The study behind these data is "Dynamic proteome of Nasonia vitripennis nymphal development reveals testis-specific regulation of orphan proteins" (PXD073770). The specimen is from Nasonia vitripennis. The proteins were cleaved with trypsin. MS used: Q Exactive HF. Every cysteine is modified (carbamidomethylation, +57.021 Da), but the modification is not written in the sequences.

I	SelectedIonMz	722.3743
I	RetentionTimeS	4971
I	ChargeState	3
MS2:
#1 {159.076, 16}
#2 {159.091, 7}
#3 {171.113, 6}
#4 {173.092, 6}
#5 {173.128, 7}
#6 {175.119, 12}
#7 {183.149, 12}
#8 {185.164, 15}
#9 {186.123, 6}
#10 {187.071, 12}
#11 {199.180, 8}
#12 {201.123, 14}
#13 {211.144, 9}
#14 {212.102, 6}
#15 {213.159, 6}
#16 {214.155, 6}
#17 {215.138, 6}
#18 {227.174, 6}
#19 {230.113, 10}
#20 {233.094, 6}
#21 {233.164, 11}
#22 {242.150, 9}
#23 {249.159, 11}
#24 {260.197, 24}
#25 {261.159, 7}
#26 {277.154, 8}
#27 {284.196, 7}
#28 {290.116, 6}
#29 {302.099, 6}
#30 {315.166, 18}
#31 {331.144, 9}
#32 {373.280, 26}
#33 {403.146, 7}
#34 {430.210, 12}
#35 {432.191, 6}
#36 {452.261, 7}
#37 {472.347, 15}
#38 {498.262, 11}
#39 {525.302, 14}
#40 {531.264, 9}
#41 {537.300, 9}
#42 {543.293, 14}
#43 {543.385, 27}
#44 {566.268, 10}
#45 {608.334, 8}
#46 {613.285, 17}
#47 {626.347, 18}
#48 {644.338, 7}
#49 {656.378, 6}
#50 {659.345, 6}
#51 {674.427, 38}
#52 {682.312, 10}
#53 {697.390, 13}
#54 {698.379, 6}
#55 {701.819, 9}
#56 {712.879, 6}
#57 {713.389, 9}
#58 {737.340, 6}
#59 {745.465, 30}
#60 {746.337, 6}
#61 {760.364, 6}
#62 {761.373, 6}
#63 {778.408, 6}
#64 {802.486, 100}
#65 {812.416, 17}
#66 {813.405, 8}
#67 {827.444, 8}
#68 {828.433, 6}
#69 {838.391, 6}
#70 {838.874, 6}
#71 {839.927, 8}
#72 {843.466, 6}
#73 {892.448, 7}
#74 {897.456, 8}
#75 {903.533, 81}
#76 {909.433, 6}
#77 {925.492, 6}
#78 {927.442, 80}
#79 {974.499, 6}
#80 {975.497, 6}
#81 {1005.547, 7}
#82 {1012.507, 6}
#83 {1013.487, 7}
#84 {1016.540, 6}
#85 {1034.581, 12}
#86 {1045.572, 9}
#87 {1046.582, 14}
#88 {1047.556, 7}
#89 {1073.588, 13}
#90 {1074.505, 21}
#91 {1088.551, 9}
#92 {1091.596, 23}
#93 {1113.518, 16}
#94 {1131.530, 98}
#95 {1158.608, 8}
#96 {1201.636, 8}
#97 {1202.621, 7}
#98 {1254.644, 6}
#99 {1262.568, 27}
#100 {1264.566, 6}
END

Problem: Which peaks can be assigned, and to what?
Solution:
ion	m/z
y8	802.486
b11	1131.530
y9	903.533
b9	927.442
y6	674.427
y7	745.465
y5	543.385
b12	1262.568
y3	373.280
y2	260.197
y11	1091.596
b10	1074.505
b6	626.347
b3	315.166
b8	812.416
internal PLTADD	613.285
internal TG	159.076
b11-H2O	1113.518
y4	472.347
internal VL-CO	185.164
b5	525.302
b7	697.390
y11-H2O	1073.588
internal PL-CO	183.149
y10	1034.581
internal GE	187.071
b13 2+	682.312
internal TGA	230.113
b11 2+	566.268
internal PL	211.144
y11-H2O 2+	537.300
internal GAMA	331.144
b14-H2O 2+	701.819
internal LL-CO	199.180
b6-H2O	608.334
internal TADD	403.146
internal AVL	284.196
internal MT	233.094
internal TA	173.092
b9-H2O	909.433
internal ADD	302.099
b15 2+	746.337
y15-H2O 2+	761.373
b15-H2O 2+	737.340
internal VL	213.159
internal GMT	290.116
b2	186.123
internal LT	215.138
internal LL	227.174
internal TGA-H2O	212.102
b17-NH3 2+	838.874
internal AV	171.113

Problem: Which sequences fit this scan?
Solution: KGEPLTADDFGMTGAMAVLLK (0.99)